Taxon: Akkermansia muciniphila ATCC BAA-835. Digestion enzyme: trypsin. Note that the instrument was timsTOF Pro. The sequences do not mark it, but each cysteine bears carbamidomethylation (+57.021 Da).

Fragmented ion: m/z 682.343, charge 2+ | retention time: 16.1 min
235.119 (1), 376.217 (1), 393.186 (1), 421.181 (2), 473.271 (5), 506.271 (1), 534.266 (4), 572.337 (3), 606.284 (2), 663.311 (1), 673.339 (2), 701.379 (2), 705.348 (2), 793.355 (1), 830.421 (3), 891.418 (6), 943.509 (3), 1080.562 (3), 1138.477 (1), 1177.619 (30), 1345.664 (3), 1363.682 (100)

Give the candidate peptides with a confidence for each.
#1 GEPHIEEVPTQK | 0.99

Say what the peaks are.
  1363.682 precursor
  1177.619 y10
  891.418 b8
  473.271 y4
  534.266 b5
  830.421 y7
  1080.562 y9
  572.337 y5
  943.509 y8
  421.181 b4
  673.339 precursor-H2O++
  701.379 y6
  606.284 int. PHIEE
  663.311 b6
  506.271 a5
  376.217 y3
  393.186 a4

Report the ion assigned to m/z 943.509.
The peak at m/z 943.509 is assigned to y8, which represents the last 8 residues (IEEVPTQK), charge 1+.

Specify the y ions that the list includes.
y3, y4, y5, y6, y7, y8, y9 and y10.

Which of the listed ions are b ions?
b4, b5, b6 and b8.

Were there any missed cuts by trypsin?
None present.